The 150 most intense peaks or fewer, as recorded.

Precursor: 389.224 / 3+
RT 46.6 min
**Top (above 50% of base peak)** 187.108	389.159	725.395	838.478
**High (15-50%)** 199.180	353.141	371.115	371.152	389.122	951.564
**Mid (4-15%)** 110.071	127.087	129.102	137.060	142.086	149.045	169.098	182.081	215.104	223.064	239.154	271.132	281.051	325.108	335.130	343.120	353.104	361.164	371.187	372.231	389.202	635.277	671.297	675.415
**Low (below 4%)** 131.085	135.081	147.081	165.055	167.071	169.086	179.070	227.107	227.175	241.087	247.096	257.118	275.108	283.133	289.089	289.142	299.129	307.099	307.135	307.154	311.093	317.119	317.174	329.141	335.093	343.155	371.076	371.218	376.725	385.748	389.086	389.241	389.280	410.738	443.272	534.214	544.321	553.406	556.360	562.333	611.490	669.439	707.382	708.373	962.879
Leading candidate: DVILGTRKTY, 99%
Formula: C52H88N14O16 | Bonds covered: 5 of 9 | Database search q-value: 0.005 | Protein: GPI-anchor transamidase component PIGT (PIGT, Q969N2) | Residues whose order the peaks leave open: D1-V2, G5-K8
Peak labels:
y1: 182.08
a2: 187.11
internal IL-CO: 199.18
b2: 215.10
internal IL: 227.18
y2: 283.13
y7-H2O(2+): 410.74
internal GTRK: 443.27
y6-H2O: 707.38
y6-NH3: 708.37
y6: 725.40
y7: 838.48
y8: 951.56

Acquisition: Sampled organism(s): Homo sapiens. Recorded for this sample: material: primary tumor tissue (large intestine); clinical group: colorectal adenocarcinoma; extract: HLA class I peptides (W6/32 immunoprecipitation). Data were acquired on peptides that had not been treated with a protease. What were the spectra measured on? Orbitrap Ascend.